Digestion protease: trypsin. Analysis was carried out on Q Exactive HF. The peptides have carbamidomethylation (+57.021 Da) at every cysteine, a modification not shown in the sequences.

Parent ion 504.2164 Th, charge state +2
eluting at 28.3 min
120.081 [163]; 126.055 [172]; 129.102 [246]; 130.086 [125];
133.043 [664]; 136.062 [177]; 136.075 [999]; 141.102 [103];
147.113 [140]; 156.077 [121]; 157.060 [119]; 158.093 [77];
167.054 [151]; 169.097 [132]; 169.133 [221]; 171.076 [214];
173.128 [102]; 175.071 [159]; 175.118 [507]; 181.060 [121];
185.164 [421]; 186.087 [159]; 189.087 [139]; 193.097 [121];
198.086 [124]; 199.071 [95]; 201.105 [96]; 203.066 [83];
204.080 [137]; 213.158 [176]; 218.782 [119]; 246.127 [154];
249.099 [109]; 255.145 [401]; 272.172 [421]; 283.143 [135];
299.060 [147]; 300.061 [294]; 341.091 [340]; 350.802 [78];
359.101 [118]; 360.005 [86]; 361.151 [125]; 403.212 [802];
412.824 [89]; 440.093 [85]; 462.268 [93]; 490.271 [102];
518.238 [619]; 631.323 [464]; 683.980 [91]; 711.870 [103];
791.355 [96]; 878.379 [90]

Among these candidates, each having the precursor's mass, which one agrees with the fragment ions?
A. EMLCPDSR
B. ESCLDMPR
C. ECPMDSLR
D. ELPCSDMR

ESCLDMPR, labeled B.

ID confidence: confident
What each peak is:
175.12,y1 +R
272.17,y2 +P
403.21,y3 +M
518.24,y4 +D
631.32,y5 +L
791.36,y6 +C
878.38,y7 +S
158.09,y1-NH3
255.15,y2-NH3
199.07,b2-H2O
359.10,b3-H2O
189.09,a2
133.04,imm C(cam)